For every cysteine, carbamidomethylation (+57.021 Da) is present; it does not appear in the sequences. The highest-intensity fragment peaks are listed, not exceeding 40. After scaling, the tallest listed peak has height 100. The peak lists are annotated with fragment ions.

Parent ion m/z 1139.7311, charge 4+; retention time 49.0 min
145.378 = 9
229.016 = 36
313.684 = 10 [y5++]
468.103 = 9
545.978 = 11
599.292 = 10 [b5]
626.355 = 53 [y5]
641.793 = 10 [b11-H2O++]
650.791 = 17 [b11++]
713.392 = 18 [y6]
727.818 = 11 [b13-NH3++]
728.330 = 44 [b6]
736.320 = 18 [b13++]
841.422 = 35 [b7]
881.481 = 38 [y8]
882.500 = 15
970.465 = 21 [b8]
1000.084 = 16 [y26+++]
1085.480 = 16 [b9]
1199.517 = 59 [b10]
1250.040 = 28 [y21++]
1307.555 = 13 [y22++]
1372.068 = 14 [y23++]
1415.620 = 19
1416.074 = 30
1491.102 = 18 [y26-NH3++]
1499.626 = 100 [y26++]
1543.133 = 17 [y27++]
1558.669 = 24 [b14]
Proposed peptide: RQQDAEIEDNTNGSPASEDTPEEEEEEEEEEEPASPPERK - 0.90
Theoretical neutral mass: 4554.9026 Da; Precursor error: -1.6 ppm; Cleavages seen: 15 of 39; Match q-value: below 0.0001; Source protein: Ephexin-1 (NGEF, Q8N5V2); Location: 195-234; Organism: Homo sapiens; Neutral mass: 4554.895 Da

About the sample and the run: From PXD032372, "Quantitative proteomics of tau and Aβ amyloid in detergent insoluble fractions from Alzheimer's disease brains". Species of origin: Homo sapiens. Sample details: material: frontal cortex; clinical group: Alzheimer's disease. Proteolysis: trypsin. The peptide ions were fragmented by HCD; the mass spectrometer was Orbitrap Eclipse.